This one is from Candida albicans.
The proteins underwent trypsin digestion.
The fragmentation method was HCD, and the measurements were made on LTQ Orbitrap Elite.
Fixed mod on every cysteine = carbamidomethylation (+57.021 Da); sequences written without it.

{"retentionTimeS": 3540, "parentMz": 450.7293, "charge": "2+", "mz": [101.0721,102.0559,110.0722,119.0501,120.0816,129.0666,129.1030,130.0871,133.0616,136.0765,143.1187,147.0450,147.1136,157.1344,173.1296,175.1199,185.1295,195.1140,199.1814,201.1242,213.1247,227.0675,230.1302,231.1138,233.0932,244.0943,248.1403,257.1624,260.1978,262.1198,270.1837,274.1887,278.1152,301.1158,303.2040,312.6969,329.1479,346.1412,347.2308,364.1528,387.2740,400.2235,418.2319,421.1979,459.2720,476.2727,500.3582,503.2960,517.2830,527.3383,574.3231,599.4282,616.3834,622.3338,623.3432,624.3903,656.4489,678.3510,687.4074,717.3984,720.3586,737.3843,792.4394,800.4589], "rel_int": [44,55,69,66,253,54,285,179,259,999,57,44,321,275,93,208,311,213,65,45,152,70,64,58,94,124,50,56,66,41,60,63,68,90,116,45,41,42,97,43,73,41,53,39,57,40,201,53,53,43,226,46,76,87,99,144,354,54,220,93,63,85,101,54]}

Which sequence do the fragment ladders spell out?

From precursor m/z 450.7293 and charge 2+, the neutral mass comes to 899.444 Da.

Reading the y ions from the C-terminus, with water plus a proton (19.018) as the start:
y1 147.1136: +128.0958 = K
y2 260.1978: +113.0842 = L/I
y3 347.2308: +87.0330 = S
y4 476.2727: +129.0419 = E
y5 623.3432: +147.0705 = F
y6 737.3843: +114.0411 = N
Last y ion to whole peptide (MH+): 163.07 = Y

Matched to YNFESIK, 899.439 Da calc. The steps do not tell L from I, so the letters chosen there are not shown by the ladders.

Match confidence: very high
Interpreted peaks: y1 147.1136 | y2 260.1978 | y3 347.2308 | y4 476.2727 | y5 623.3432 | y6 737.3843 | b2 278.1152 | y1-H2O 129.1030 | y1-NH3 130.0871 | y4-NH3^2+ 230.1302 | y6-NH3 720.3586 | internal FES-H2O 346.1412 | internal FES 364.1528 | imm E 102.0559 | imm F 120.0816 | imm Y 136.0765